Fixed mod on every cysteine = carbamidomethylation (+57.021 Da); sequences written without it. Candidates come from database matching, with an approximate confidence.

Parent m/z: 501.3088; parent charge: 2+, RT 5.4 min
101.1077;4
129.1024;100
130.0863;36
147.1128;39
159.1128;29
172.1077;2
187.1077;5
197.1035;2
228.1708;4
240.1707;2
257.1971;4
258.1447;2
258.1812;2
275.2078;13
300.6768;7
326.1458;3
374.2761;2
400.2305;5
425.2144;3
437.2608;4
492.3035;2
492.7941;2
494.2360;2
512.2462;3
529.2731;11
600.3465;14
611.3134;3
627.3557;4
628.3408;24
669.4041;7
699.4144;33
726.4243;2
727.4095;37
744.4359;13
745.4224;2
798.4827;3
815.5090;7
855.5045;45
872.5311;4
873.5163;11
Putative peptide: SVGREVVKK
Chance of being right: 99%
Elemental formula: C43H80N14O13 | Matched intensity: 86% | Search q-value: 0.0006 | Source protein: Peroxisomal multifunctional enzyme type 2 (Hsd17b4, P51660) | Taxon: Mus musculus | Observed mass: 1000.603 Da | Order not shown by the fragments: S1-V2, G3-R4
Peak assignments: 147.1128 y1, 275.2078 y2, 374.2761 y3, 815.5090 y7, 187.1077 b2, 400.2305 b4, 529.2731 b5, 628.3408 b6, 727.4095 b7, 855.5045 b8, 129.1024 y1-H2O, 130.0863 y1-NH3, 257.1971 y2-H2O, 258.1812 y2-NH3, 798.4827 y7-NH3, 512.2462 b5-NH3, 611.3134 b6-NH3, 159.1128 a2, 600.3465 a6, 699.4144 a7, 492.3035 precursor-H2O^2, 492.7941 precursor-NH3^2, 228.1708 internal VK, 101.1077 imm. K

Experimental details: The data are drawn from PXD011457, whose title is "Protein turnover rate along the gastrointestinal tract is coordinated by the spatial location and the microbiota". The sample material stems from Mus musculus. Sample conditions: fraction: SAX fraction pH 11. Digestion was done with trypsin. The experiment used HCD for fragmentation.